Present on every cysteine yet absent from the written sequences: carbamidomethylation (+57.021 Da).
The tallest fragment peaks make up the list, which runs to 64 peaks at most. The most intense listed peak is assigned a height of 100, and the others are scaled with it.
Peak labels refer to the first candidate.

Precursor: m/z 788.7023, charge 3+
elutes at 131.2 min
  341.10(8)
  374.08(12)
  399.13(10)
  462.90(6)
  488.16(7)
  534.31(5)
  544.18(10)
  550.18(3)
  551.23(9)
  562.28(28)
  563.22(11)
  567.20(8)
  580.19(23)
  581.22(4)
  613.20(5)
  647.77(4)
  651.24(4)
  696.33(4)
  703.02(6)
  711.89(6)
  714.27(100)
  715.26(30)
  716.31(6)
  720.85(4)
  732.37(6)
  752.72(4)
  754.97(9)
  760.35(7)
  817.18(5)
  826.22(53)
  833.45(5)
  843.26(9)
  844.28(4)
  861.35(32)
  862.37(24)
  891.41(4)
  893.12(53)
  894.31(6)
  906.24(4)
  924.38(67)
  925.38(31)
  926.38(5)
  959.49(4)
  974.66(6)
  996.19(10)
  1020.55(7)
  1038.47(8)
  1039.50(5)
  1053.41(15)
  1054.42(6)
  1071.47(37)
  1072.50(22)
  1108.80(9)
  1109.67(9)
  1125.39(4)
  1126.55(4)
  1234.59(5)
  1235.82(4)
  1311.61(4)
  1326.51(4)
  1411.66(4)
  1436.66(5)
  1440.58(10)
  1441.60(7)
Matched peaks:
- y3, 374.08
- b4-H2O, 399.13
- y4, 488.16
- b5-H2O, 562.28
- b5, 580.19
- b5 isotope, 581.22
- b12-H2O^2, 711.89
- y6, 714.27
- y6 isotope, 715.26
- b12^2, 720.85
- b13-H2O^2, 760.35
- b14^2, 826.22
- b8, 891.41
- y8, 924.38
- y8 isotope, 925.38
- b17^2, 996.19
- b9, 1038.47
- b9 isotope, 1039.50
- y9, 1053.41
- y9 isotope, 1054.42
- b19^2, 1108.80
- b10, 1125.39
- b11, 1311.61
- y11, 1326.51
- b12, 1440.58
- b12 isotope, 1441.60
Possible peptides:
1) DVTTYPITFSWEPIPENPEE - 90%
Precursor mass error: +0.2 ppm | Matched intensity: 56% | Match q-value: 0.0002 | Order not fixed by the main ion series: D1-Y5, P6-T8, P13-I14, P15-E16, P18-E19

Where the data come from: The material is from Schizosaccharomyces pombe OY26. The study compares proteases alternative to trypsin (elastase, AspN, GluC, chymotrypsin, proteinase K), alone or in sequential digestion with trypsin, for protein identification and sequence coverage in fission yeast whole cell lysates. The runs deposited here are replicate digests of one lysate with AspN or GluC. Cells lysed in RIPA with protease inhibitors, short in-gel run on 4-12% Bis-Tris gel, reduction/alkylation, in-gel digestion (AspN or GluC, 16 h), C18 StageTip desalting; nanoLC C18 110 min gradient, Orbitrap Elite, top-20 CID in ion trap. Sample details: strain: oy26; material: whole cell lysate; extract: in-gel digest with AspN. Proteins were subjected to digestion with Asp-N. Instrument: LTQ Orbitrap Elite (fragmentation by CID). Fragment masses are of low resolution, good to about 0.5 m/z.